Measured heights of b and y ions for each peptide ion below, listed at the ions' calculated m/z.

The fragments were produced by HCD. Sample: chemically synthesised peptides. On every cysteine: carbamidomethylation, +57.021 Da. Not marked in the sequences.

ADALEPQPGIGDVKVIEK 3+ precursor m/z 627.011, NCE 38
<pre>
    m=258.108 i=999 <b3>
    m=187.071 i=674 <b2>
    m=1154.678 i=579 <y11>
    m=577.843 i=440 <y11^2>
    m=887.520 i=229 <y8>
    m=147.113 i=196 <y1>
    m=276.155 i=154 <y2>
    m=389.239 i=148 <y3>
    m=715.471 i=140 <y6>
    m=616.403 i=138 <y5>
    m=488.308 i=125 <y4>
    m=371.193 i=98 <b4>
    m=1057.625 i=95 <y10>
    m=690.398 i=51 <y13^2>
    m=500.235 i=44 <b5>
    m=529.316 i=35 <y10^2>
    m=1000.604 i=32 <y9>
    m=500.806 i=31 <y9^2>
    m=444.263 i=27 <y8^2>
    m=358.239 i=22 <y6^2>
    m=830.498 i=19 <y7>
    m=1379.789 i=14 <y13>
</pre>

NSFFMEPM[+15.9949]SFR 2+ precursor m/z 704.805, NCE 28
<pre>
    m=1060.459 i=999 <y8>
    m=349.151 i=633 <b3>
    m=913.391 i=619 <y7>
    m=653.308 i=600 <y5>
    m=782.350 i=348 <y6>
    m=202.082 i=235 <b2>
    m=175.119 i=119 <y1>
    m=496.219 i=113 <b4>
    m=1207.527 i=90 <y9>
    m=409.219 i=26 <y3>
</pre>

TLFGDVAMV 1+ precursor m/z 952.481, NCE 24
<pre>
    m=704.361 i=999 <b7>
    m=835.402 i=863 <b8>
    m=633.324 i=730 <b6>
    m=534.256 i=368 <b5>
    m=534.259 i=368 <y5>
    m=738.349 i=325 <y7>
    m=591.281 i=126 <y6>
    m=249.127 i=68 <y2>
    m=215.139 i=51 <b2>
</pre>

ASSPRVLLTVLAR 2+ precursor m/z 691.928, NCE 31
<pre>
    m=175.119 i=999 <y1>
    m=1208.736 i=380 <b12>
    m=1024.615 i=353 <b10>
    m=569.377 i=310 <y10^2>
    m=785.524 i=294 <y7>
    m=884.593 i=270 <y8>
    m=1137.699 i=214 <b11>
    m=672.440 i=184 <y6>
    m=925.547 i=141 <b9>
    m=559.356 i=139 <y5>
    m=499.262 i=133 <b5>
    m=512.811 i=88 <b10^2>
    m=463.277 i=75 <b9^2>
    m=458.309 i=63 <y4>
    m=359.240 i=63 <y3>
    m=612.893 i=61 <y11^2>
    m=246.156 i=53 <y2>
</pre>

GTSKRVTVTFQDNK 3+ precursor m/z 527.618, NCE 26
<pre>
    m=660.849 i=999 <b12^2>
    m=261.156 i=697 <y2>
    m=711.889 i=396 <y12^2>
    m=668.373 i=274 <y11^2>
    m=752.357 i=227 <y6>
    m=147.113 i=183 <y1>
    m=651.310 i=162 <y5>
    m=415.248 i=150 <b8^2>
    m=539.306 i=122 <b10^2>
    m=717.870 i=118 <b13^2>
    m=504.241 i=107 <y4>
    m=159.076 i=105 <b2>
    m=465.772 i=103 <b9^2>
    m=603.336 i=96 <b11^2>
    m=131.081 i=85 <y2^2>
    m=829.489 i=83 <b8>
    m=365.714 i=66 <b7^2>
    m=604.325 i=60 <y10^2>
    m=530.305 i=59 <b5>
    m=376.183 i=46 <y3>
    m=376.682 i=43 <y6^2>
    m=851.426 i=39 <y7>
    m=730.421 i=37 <b7>
    m=315.190 i=32 <b6^2>
    m=326.158 i=24 <y5^2>
</pre>

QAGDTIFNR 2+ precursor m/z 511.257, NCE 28
<pre>
    m=436.230 i=999 <y3>
    m=822.410 i=662 <y7>
    m=650.362 i=515 <y5>
    m=549.314 i=414 <y4>
    m=289.162 i=186 <y2>
    m=893.448 i=174 <y8>
    m=200.103 i=115 <b2>
    m=765.389 i=100 <y6>
    m=175.119 i=91 <y1>
    m=257.124 i=18 <b3>
    m=372.151 i=17 <b4>
    m=325.685 i=16 <y5^2>
    m=275.161 i=9 <y4^2>
    m=473.199 i=5 <b5>
    m=847.394 i=5 <b8>
    m=586.283 i=4 <b6>
</pre>

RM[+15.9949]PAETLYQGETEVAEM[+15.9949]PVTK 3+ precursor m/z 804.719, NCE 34
<pre>
    m=815.408 i=999 <b7>
    m=444.282 i=708 <y4>
    m=791.397 i=669 <y7>
    m=978.471 i=493 <b8>
    m=702.324 i=431 <b6>
    m=720.360 i=322 <y6>
    m=248.160 i=268 <y2>
    m=890.465 i=259 <y8>
    m=1106.530 i=232 <b9>
    m=147.113 i=223 <y1>
    m=591.317 i=200 <y5>
    m=582.279 i=199 <b10^2>
    m=489.739 i=184 <b8^2>
    m=1120.555 i=160 <y10>
    m=1019.508 i=148 <y9>
    m=472.234 i=147 <b4>
    m=1006.480 i=127 <y18^2>
    m=799.374 i=124 <y14^2>
</pre>

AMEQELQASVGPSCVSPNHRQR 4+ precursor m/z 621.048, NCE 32
<pre>
    m=697.839 i=999 <y12^2>
    m=669.328 i=579 <y11^2>
    m=747.373 i=250 <y13^2>
    m=790.889 i=248 <y14^2>
    m=620.802 i=240 <y10^2>
    m=826.408 i=235 <y15^2>
    m=446.555 i=146 <y11^3>
    m=465.562 i=129 <y12^3>
    m=589.229 i=116 <b5>
    m=577.286 i=93 <y9^2>
    m=702.313 i=92 <b6>
    m=497.270 i=72 <y8^2>
    m=203.085 i=71 <b2>
    m=447.736 i=62 <y7^2>
    m=830.371 i=60 <b7>
    m=890.437 i=59 <y16^2>
    m=901.408 i=44 <b8>
    m=175.119 i=33 <y1>
    m=988.440 i=29 <b9>
    m=460.186 i=29 <b4>
    m=332.127 i=22 <b3>
    m=404.220 i=16 <y6^2>
    m=946.979 i=13 <y17^2>
    m=1011.500 i=12 <y18^2>
    m=498.585 i=11 <y13^3>
    m=596.338 i=9 <y4>
    m=303.178 i=8 <y2>
</pre>